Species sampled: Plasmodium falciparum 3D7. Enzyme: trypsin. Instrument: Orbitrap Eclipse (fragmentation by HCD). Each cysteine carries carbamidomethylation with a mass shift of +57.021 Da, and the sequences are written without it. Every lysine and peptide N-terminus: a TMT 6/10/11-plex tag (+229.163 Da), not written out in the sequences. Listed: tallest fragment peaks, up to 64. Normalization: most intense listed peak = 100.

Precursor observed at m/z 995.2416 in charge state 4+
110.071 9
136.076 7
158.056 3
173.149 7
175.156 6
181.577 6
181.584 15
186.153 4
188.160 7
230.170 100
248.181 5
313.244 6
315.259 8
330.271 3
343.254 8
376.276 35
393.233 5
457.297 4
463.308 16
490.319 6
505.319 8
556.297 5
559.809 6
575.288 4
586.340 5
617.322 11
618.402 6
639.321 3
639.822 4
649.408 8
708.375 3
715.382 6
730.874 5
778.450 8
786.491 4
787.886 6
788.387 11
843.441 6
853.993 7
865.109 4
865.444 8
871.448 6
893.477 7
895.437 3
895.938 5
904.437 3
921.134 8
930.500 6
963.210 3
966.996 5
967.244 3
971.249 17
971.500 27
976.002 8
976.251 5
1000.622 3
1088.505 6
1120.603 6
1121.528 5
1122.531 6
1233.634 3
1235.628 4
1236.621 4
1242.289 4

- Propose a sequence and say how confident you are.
  INEEQYDRLS(ph)DEEINDKLDNLDESVSK - 99%

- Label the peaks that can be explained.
  136.08 immonium Y, 230.17 whole tag, 315.26 a1, 343.25 b1, 376.28 y1, 457.30 b2, 463.31 y2, 586.34 b3, 639.32 b8++, 639.82 b8++ M+1, 649.41 y4, 715.38 b4, 778.45 y5, 787.89 b11-H3PO4++, 843.44 b5, 893.48 y6, 1120.60 y8, 1121.53 b7, 1122.53 b7 M+1, 1235.63 y9, 1236.62 y9 M+1

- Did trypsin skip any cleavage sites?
  Cleavage was missed after R8 and K17, for a total of 2.

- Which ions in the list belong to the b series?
  b1, b2, b3, b4, b5, b7 and b8.

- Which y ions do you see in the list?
  y1, y2, y4, y5, y6, y8 and y9.

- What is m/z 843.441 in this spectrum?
  m/z 843.441 is identified as b5, representing the first 5 residues (INEEQ), charge 1+.